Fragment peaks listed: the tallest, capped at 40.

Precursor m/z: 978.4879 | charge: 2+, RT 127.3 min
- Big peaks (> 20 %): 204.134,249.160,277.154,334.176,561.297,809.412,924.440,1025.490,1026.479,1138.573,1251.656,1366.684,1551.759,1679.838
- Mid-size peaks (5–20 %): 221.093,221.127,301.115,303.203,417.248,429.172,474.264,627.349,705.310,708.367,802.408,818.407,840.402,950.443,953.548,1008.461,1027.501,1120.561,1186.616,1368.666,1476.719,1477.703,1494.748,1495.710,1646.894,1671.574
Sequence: no confident match

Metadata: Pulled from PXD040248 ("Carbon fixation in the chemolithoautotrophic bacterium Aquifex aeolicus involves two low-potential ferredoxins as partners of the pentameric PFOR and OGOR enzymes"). Species of origin: Aquifex aeolicus. Sample details: strain: VF5; material: cells; medium: SME mineral medium with H2/CO2 and thiosulfate; time: late exponential phase; extract: soluble fraction. Proteolysis was carried out with trypsin. MS2 spectra: HCD, acquired on Q Exactive.